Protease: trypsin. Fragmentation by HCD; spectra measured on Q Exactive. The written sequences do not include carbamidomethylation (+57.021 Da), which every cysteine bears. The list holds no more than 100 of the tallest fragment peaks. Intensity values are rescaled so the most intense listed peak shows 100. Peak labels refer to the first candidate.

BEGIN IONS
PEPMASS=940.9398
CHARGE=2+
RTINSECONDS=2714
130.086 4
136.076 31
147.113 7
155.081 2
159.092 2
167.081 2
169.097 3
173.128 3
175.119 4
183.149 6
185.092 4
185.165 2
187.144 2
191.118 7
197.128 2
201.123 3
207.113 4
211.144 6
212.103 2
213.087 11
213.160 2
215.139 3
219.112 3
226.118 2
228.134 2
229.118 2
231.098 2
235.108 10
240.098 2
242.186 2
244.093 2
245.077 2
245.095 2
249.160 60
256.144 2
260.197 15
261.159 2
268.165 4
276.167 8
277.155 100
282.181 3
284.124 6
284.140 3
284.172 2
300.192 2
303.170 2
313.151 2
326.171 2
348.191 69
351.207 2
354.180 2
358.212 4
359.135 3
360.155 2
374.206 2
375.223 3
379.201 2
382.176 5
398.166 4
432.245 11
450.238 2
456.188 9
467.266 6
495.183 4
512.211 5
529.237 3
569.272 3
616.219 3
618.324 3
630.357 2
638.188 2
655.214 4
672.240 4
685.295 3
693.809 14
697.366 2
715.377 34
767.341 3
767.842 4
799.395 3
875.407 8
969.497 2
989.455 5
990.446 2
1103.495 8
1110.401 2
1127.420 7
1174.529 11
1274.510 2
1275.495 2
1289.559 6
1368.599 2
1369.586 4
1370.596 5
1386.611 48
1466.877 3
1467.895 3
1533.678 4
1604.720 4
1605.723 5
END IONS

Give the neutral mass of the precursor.
Neutral mass: 1879.865 Da; formula: (m/z − 1.00728) × 2.

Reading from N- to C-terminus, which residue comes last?
K, lysine.

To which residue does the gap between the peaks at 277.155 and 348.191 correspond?
The observed gap, 71.036, agrees with the residue mass of alanine (A), 71.037.

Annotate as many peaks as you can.
y1 +K 147.11; y2 +L 260.20; y3 +D 375.22; y4 +G 432.25; y5 +W 618.32; y6 +P 715.38; y7 +C 875.41; y8 +N 989.46; y9 +N 1103.50; y10 +A 1174.53; y11 +D 1289.56; y12 +P 1386.61; y12^2 693.81; y13 +F 1533.68; y13^2 767.34; y14 +A 1604.72; b2 +IY 277.16; b3 +A 348.19; y1-NH3 130.09; y2-H2O 242.19; y6-H2O 697.37; y12-H2O 1368.60; y12-NH3 1369.59; y12-NH3^2 685.30; a2 249.16; int. PD-CO 185.09; int. AF-CO 191.12; int. DL-CO 201.12; int. YA-CO 207.11; int. PD 213.09; int. AF 219.11; int. DL 229.12; int. YA 235.11; int. PW-CO 256.14; int. PDA 284.12; int. PW 284.14; int. WGD 359.14; int. FPD 360.16; int. YAF 382.18; int. PDAN 398.17; int. PWGD 456.19; int. PDANN 512.21; int. PWGDL 569.27; int. PDANNC 672.24; imm(Y) 136.08; imm(W) 159.09; y13^2 iso1 767.84; y12-NH3 iso1 1370.60; y14 iso1 1605.72

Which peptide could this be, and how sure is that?
IYAFPDANNCPWGDLK
Assignment confidence: confident
Other candidates: -

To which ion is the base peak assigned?
m/z 277.155 is due to b2, that is, the first 2 residues (IY), charge 1+.

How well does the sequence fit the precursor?
The theoretical value, m/z 940.9354, yields a relative error of +4.6 ppm.

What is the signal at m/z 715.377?
Peak at m/z 715.377, assigned y6: the last 6 residues (PWGDLK), charge 1+.

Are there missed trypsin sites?
No missed cleavages.